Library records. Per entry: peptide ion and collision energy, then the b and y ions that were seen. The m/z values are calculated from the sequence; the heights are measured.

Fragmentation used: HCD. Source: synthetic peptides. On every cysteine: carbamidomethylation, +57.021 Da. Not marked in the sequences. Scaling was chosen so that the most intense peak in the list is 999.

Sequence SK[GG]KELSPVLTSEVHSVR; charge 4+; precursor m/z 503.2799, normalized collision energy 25
175.119 / 20 <y1>,
249.643 / 50 <y4(2+)>,
299.177 / 70 <y5(2+)>,
330.177 / 40 <b2>,
343.189 / 20 <y9(3+)>,
350.703 / 60 <b5(2+)>,
361.219 / 80 <y3>,
363.698 / 10 <y6(2+)>,
376.212 / 10 <y10(3+)>,
394.219 / 220 <b6(2+)>,
407.214 / 120 <y7(2+)>,
408.563 / 999 <y11(3+)>,
437.574 / 120 <y12(3+)>,
442.745 / 180 <b7(2+)>,
457.738 / 350 <y8(2+)>,
475.268 / 20 <y13(3+)>,
492.280 / 150 <b8(2+)>,
498.278 / 130 <y4>,
514.280 / 779 <y9(2+)>,
548.822 / 60 <b9(2+)>,
560.981 / 30 <y15(3+)>,
563.814 / 220 <y10(2+)>,
587.315 / 40 <b4>,
597.347 / 60 <y5>,
599.346 / 20 <b10(2+)>,
612.341 / 659 <y11(2+)>,
655.857 / 90 <y12(2+)>,
700.399 / 100 <b5>,
707.383 / 10 <b12(2+)>,
712.399 / 10 <y13(2+)>,
726.389 / 40 <y6>,
787.431 / 310 <b6>,
813.421 / 100 <y7>,
914.469 / 110 <y8>,
983.552 / 30 <b8>,
1027.553 / 70 <y9>,
1126.621 / 10 <y10>

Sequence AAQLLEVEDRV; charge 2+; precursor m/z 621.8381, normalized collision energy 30
118.086 / 40 <y1>,
143.081 / 170 <b2>,
271.140 / 749 <b3>,
274.187 / 100 <y2>,
384.224 / 340 <b4>,
389.214 / 140 <y3>,
497.308 / 80 <b5>,
518.257 / 300 <y4>,
550.801 / 30 <y9(2+)>,
617.325 / 400 <y5>,
626.351 / 60 <b6>,
746.368 / 919 <y6>,
859.452 / 999 <y7>,
972.536 / 539 <y8>,
1100.595 / 50 <y9>

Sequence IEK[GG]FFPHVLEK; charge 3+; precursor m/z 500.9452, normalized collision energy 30
147.113 / 340 <y1>,
243.134 / 450 <b2>,
276.155 / 130 <y2>,
313.187 / 70 <y5(2+)>,
361.713 / 340 <y6(2+)>,
389.239 / 250 <y3>,
390.208 / 100 <b5(2+)>,
435.248 / 110 <y7(2+)>,
485.272 / 120 <b3>,
488.308 / 280 <y4>,
507.264 / 100 <b7(2+)>,
508.782 / 90 <y8(2+)>,
556.798 / 80 <b8(2+)>,
613.340 / 30 <b9(2+)>,
625.367 / 230 <y5>,
629.851 / 500 <y9(2+)>,
632.340 / 70 <b4>,
677.861 / 40 <b10(2+)>,
694.372 / 330 <y10(2+)>,
722.420 / 999 <y6>,
779.409 / 90 <b5>,
869.488 / 300 <y7>,
1016.556 / 270 <y8>,
1112.589 / 70 <b8>

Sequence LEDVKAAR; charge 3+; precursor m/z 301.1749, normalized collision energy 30
175.119 / 310 <y1>,
223.148 / 180 <y4(2+)>,
243.134 / 70 <b2>,
246.156 / 180 <y2>,
272.682 / 240 <y5(2+)>,
317.193 / 999 <y3>,
328.684 / 10 <b6(2+)>,
330.195 / 70 <y6(2+)>,
358.161 / 40 <b3>,
394.717 / 50 <y7(2+)>,
445.288 / 709 <y4>,
544.357 / 140 <y5>,
659.383 / 50 <y6>

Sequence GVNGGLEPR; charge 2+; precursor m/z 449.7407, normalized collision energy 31
157.097 / 260 <b2>,
175.119 / 110 <y1>,
257.653 / 20 <y4(2+)>,
271.140 / 40 <b3>,
272.172 / 809 <y2>,
401.214 / 220 <y3>,
514.298 / 190 <y4>,
571.320 / 360 <y5>,
628.341 / 669 <y6>,
724.362 / 20 <b8>,
742.384 / 999 <y7>

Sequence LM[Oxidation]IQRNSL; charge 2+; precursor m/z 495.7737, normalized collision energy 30
132.102 / 90 <y1>,
219.134 / 60 <y2>,
261.127 / 420 <b2>,
365.714 / 30 <y6(2+)>,
374.211 / 40 <b3>,
386.710 / 40 <b6(2+)>,
430.226 / 100 <b7(2+)>,
439.232 / 70 <y7(2+)>,
489.278 / 130 <y4>,
617.337 / 310 <y5>,
658.370 / 40 <b5>,
730.421 / 999 <y6>,
772.413 / 50 <b6>,
859.445 / 50 <b7>,
877.456 / 180 <y7>

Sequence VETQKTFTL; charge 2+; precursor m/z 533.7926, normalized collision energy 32
132.102 / 350 <y1>,
229.118 / 999 <b2>,
233.150 / 500 <y2>,
330.166 / 60 <b3>,
380.218 / 30 <y3>,
419.737 / 60 <y7(2+)>,
458.225 / 60 <b4>,
586.320 / 30 <b5>,
609.361 / 450 <y5>,
687.367 / 120 <b6>,
737.419 / 170 <y6>,
834.436 / 90 <b7>,
838.467 / 719 <y7>,
935.483 / 50 <b8>,
967.509 / 200 <y8>

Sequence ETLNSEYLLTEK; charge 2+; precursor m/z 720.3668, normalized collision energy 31
147.113 / 206 <y1>,
231.098 / 279 <b2>,
276.155 / 88 <y2>,
377.203 / 779 <y3>,
603.371 / 441 <y5>,
766.435 / 588 <y6>,
895.477 / 411 <y7>,
982.509 / 999 <y8>,
1096.552 / 867 <y9>,
1209.636 / 382 <y10>

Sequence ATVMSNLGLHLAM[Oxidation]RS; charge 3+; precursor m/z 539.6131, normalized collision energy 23
106.050 / 20 <y1>,
173.092 / 190 <b2>,
272.160 / 50 <b3>,
403.201 / 30 <b4>,
422.229 / 10 <y7(2+)>,
450.740 / 40 <y8(2+)>,
480.223 / 20 <y4>,
507.282 / 30 <y9(2+)>,
564.303 / 80 <y10(2+)>,
593.308 / 10 <y5>,
607.819 / 579 <y11(2+)>,
673.339 / 999 <y12(2+)>,
722.874 / 859 <y13(2+)>,
730.366 / 10 <y6>,
773.397 / 30 <y14(2+)>

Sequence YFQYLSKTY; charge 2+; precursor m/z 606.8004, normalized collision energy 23
182.081 / 509 <y1>,
311.139 / 639 <b2>,
411.224 / 200 <y3>,
439.198 / 569 <b3>,
451.735 / 270 <y7(2+)>,
498.256 / 539 <y4>,
516.263 / 170 <b8(2+)>,
525.269 / 150 <y8(2+)>,
602.261 / 120 <b4>,
611.340 / 500 <y5>,
715.345 / 170 <b5>,
774.403 / 969 <y6>,
802.377 / 100 <b6>,
902.462 / 999 <y7>,
930.472 / 130 <b7>,
1031.520 / 260 <b8>,
1049.530 / 180 <y8>

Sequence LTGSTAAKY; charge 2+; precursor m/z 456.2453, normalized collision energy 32
182.081 / 110 <y1>,
215.139 / 490 <b2>,
310.176 / 669 <y2>,
381.213 / 310 <y3>,
452.250 / 160 <y4>,
553.298 / 150 <y5>,
640.330 / 130 <y6>,
697.352 / 999 <y7>,
798.399 / 749 <y8>

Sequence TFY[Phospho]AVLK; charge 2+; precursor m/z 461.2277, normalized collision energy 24
147.113 / 140 <y1>,
249.123 / 200 <b2>,
260.197 / 100 <y2>,
359.265 / 30 <y3>,
410.704 / 250 <y6(2+)>,
430.302 / 70 <y4>,
492.153 / 40 <b3>,
563.190 / 70 <b4>,
662.259 / 70 <b5>,
673.332 / 999 <y5>,
775.343 / 10 <b6>,
820.400 / 220 <y6>